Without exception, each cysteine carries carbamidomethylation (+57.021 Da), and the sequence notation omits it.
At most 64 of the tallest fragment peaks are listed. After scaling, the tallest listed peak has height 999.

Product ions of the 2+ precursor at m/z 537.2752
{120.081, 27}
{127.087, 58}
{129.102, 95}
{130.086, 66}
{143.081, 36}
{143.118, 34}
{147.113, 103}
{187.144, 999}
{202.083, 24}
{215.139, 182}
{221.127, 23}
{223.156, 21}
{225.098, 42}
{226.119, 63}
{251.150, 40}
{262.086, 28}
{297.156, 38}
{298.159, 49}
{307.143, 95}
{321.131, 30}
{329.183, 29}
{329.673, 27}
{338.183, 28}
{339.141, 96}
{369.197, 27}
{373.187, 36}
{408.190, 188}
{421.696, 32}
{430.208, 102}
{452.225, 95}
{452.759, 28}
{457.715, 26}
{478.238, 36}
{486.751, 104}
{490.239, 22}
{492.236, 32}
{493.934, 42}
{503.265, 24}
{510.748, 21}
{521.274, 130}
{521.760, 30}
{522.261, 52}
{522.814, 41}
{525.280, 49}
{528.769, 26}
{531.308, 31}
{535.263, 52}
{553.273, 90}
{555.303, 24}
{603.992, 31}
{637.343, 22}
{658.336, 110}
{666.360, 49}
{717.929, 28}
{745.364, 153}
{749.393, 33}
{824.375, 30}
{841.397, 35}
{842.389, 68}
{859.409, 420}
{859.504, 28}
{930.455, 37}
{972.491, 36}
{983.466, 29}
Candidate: TLNSHITCK (99%)
Formula: C44H76N14O15S | Share of listed intensity explained: 80% | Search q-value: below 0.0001 | Species: Trichoplusia ni | Order not fixed by the main ion series: none
Fragment assignments: 187.144: a_2 | 859.409: y_7 | 408.190: y_3 | 215.139: b_2 | 745.364: y_6 | 521.274: y_4 | 658.336: y_5 | 486.751: y_8++ | 147.113: y_1 | 430.208: y_7++ | 339.141: NSH internal | 307.143: y_2 | 129.102: y_1-H2O | 452.225: LNSH internal | 553.273: b_5 | 842.389: y_7-NH3 | 130.086: y_1-NH3 | 535.263: b_5-H2O | 525.280: a_5 | 666.360: b_6 | 225.098: SH internal | 251.150: HI internal | 373.187: y_6++ | 478.238: y_8-NH3++ | 972.491: y_8 | 841.397: y_7-H2O | 749.393: b_7-H2O | 421.696: y_7-NH3++ | 321.131: NSH-H2O internal | 329.183: b_3 | 338.183: SHI internal | 262.086: TC internal | 329.673: y_5++ | 503.265: y_4-H2O | 202.083: NS internal | 223.156: HI-CO internal

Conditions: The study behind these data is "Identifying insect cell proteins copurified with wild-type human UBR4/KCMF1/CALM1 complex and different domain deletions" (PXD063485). Sample from Trichoplusia ni. Recorded for this sample: strain: High Five cells; material: purified recombinant human UBR4/KCMF1/CALM1 complex with copurified insect proteins; extract: HisTrap affinity and size-exclusion purification. The digestion used trypsin. Note that the data were acquired on Orbitrap Exploris 480 with HCD fragmentation.